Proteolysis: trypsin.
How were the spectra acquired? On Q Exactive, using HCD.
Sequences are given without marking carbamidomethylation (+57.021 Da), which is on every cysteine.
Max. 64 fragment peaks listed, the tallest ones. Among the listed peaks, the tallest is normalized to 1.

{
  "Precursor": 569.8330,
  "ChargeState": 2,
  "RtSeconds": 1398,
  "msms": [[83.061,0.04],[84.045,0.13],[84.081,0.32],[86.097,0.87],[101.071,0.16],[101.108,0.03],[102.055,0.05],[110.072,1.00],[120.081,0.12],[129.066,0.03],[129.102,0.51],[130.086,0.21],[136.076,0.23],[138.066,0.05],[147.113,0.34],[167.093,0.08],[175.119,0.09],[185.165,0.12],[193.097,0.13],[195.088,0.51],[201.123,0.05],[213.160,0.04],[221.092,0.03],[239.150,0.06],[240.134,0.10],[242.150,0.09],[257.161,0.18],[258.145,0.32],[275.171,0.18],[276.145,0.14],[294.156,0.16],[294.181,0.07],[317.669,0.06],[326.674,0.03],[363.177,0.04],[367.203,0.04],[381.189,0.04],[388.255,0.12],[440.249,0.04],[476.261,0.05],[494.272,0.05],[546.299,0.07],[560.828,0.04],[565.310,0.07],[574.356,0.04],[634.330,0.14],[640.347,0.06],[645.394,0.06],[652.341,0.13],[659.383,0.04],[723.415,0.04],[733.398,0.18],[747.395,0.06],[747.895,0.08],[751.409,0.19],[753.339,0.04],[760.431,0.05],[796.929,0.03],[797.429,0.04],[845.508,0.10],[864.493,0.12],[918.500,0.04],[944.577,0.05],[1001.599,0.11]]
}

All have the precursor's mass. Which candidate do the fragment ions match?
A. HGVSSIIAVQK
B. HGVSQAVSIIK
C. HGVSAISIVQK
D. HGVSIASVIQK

D
Tally of matched b and y ions: 9 for A, 7 for B, 13 for C and 17 for D.

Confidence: almost certain, 99%
Ions assigned: 110.072 = Imm-H, 86.097 = Imm-L/I, 129.102 = y1-H2O+, 195.088 = b2+, 147.113 = y1+, 258.145 = y2-NH3+, 84.081 = Imm-K-NH3, 130.086 = y1-NH3+, 751.409 = b8+, 275.171 = y2+, 733.398 = b8-H2O+, 257.161 = y2-H2O+, 294.156 = b3+, 101.071 = Imm-Q, 276.145 = b3-H2O+, 634.330 = b7-H2O+, 652.341 = b7+, 84.045 = Imm-Q-NH3, 388.255 = y3+, 864.493 = b9+, 185.165 = int(VI-CO), 1001.599 = y10+, 845.508 = y8+, 242.150 = int(IQ), 167.093 = a2+, 565.310 = b6+, 317.669 = b7-H2O++, 645.394 = y6+, 494.272 = b5+, 944.577 = y9+, 201.123 = int(SI), 476.261 = b5-H2O+, 363.177 = b4-H2O+, 213.160 = int(VI), 367.203 = b8-H2O++, 723.415 = a8+, 560.828 = precursor-H2O++, 381.189 = b4+, 574.356 = y5+, 326.674 = b7++, 101.108 = Imm-K